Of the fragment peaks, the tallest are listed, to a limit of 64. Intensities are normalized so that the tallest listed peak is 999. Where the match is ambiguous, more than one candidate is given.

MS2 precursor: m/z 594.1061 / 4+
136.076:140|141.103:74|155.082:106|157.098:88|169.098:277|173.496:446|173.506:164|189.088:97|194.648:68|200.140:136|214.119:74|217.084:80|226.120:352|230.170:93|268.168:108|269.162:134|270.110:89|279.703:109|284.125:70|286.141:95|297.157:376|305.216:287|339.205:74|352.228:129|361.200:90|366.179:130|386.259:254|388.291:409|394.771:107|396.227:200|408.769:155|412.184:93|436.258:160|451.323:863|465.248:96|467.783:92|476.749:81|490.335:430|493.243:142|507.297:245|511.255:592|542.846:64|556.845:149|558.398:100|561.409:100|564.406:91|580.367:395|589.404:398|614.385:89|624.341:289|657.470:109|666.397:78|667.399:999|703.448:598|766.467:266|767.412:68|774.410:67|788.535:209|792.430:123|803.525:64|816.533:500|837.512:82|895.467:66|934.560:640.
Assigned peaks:
m/z 141.103: int PA-CO
m/z 155.082: int PG
m/z 157.098: int GV
m/z 169.098: int PA
m/z 189.088: int SE-CO
m/z 214.119: int VN
m/z 217.084: int SE
m/z 226.120: int PGA
m/z 268.168: int LPG
m/z 286.141: int AVD
m/z 297.157: int PGAA
m/z 305.216: intact tag
m/z 339.205: int LPGA
m/z 352.228: b4++
m/z 396.227: int PGAAV
m/z 408.769: b5++
m/z 451.323: y1
m/z 467.783: y6++
m/z 490.335: b2
m/z 511.255: int PGAAVD
m/z 556.845: b9++
m/z 561.409: a3
m/z 580.367: y2
m/z 589.404: b3
m/z 667.399: y3
m/z 703.448: b4
m/z 766.467: y4
m/z 788.535: a5
m/z 816.533: b5
m/z 837.512: y5
m/z 934.560: y6
Candidate: K[TMTpro]GVNLPGAAVDLPAVSEK[TMTpro]
ID confidence: 0.99
Mods: a TMTpro tag on K1 and a TMTpro tag on K18
Chemical formula: C94[13C]14H183N23[15N]4O31
Backbone bonds with an ion: 11 of 17
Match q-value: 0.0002
From protein: Pyruvate kinase PKM (Pkm, P52480)
Residues the ladder does not order: K1-G2, P6-A9, V10-L12

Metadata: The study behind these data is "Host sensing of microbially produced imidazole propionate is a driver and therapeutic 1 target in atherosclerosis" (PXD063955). Organism(s): Mus musculus. enzyme=trypsin. Mass spectrometer Orbitrap Fusion, fragmentation HCD.